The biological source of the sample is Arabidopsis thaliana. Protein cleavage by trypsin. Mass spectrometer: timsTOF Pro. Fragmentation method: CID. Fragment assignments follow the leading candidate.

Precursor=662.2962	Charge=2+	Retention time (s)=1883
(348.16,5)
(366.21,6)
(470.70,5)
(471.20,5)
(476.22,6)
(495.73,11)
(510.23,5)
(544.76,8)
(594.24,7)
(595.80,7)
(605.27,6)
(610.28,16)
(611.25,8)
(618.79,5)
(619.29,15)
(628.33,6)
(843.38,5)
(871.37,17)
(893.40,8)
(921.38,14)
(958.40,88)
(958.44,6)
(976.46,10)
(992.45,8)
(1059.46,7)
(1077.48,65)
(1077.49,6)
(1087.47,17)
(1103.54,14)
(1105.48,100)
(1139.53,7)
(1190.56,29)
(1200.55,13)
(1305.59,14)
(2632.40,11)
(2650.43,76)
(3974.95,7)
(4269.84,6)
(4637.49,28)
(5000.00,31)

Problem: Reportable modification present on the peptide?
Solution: Negative.

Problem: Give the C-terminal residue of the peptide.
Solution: It is serine (S).

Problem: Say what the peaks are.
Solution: y3 (366.21), y8 (976.46), y9 (1139.53), y10++ (618.79), b3 (348.16), b4 (476.22), b5 (605.27), b7 (843.38), b8 (958.40), b9 (1105.48), y8-H2O (958.44), y10-NH3++ (610.28), b8-H2O++ (470.70), b8-NH3++ (471.20), b9-H2O (1087.47), b10-H2O (1200.55), a9 (1077.48)

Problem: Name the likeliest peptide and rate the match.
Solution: SPYQEHTDFLS
Confidence: secure, 99%